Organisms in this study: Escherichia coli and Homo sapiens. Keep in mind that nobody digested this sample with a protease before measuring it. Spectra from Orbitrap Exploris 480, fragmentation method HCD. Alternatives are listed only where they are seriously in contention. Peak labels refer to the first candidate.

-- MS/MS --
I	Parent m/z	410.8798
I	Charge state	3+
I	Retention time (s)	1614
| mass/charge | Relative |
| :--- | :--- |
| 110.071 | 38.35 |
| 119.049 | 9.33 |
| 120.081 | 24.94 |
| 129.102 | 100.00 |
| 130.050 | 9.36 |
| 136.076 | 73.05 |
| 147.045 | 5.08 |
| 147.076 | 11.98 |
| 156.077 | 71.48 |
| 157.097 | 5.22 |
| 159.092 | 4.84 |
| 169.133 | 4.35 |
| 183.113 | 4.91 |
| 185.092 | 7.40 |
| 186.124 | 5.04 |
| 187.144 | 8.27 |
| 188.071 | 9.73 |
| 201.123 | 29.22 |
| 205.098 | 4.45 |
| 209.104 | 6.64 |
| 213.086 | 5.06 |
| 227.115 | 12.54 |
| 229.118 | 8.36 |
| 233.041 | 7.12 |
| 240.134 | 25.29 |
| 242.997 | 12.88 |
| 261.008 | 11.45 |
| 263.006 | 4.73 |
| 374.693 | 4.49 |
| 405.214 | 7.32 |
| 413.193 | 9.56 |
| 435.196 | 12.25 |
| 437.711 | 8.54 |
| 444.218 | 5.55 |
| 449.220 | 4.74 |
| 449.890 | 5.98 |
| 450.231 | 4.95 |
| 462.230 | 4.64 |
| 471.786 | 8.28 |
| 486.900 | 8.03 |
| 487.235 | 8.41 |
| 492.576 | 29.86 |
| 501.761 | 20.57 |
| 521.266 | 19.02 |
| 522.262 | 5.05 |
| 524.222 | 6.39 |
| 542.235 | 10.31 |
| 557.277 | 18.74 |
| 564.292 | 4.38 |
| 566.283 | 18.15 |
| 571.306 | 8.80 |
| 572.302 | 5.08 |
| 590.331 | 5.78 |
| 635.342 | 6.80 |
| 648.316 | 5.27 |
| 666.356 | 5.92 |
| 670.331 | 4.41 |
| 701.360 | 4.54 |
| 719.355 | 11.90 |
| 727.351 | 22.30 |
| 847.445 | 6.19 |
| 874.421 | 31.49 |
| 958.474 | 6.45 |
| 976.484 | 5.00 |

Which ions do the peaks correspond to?
y1: 156.077
y2: 227.115
y3: 413.193
y4: 542.235
y5: 670.331
y6: 727.351
y7: 874.421
y7++: 437.711
y8++: 501.761
y9++: 566.283
b2: 229.118
y2-H2O: 209.104
y4-H2O: 524.222
y9-H2O++: 557.277
a2: 201.123
internal-EKF: 405.214
immonium H: 110.071
immonium F: 120.081
immonium W: 159.092

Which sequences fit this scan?
#1 VEKFGKEWAH - very strong

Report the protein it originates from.
Serine/threonine-protein phosphatase 2A 65 kDa regulatory subunit A alpha isoform (PPP2R1A, P30153, Homo sapiens), residues 470 to 479.